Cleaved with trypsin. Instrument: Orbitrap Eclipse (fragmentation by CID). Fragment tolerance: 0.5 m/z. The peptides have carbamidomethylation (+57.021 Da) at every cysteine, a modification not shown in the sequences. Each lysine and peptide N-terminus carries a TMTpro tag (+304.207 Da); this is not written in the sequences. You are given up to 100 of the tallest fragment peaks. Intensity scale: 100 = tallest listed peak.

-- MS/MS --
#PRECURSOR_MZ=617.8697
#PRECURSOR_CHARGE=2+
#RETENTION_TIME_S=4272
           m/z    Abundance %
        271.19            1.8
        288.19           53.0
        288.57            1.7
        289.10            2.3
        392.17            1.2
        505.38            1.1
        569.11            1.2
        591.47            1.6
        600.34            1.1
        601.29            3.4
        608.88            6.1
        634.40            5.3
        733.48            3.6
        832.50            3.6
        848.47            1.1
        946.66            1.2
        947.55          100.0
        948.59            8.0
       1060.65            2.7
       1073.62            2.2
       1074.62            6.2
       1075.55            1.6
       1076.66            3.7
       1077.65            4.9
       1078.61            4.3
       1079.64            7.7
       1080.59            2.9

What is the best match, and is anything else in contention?
SLEVVDLR, 99%

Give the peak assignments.
947.55 is b6, 288.19 is y2, 948.59 is b6 isotope, 608.88 is parent-18^2+, 634.40 is b3, 832.50 is b5, 733.48 is b4, 601.29 is y5, 1060.65 is b7, 505.38 is b2

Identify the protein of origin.
Pyruvate dehydrogenase E1 component beta subunit (KY5_4134, A0A291QC07), residues 231 to 238.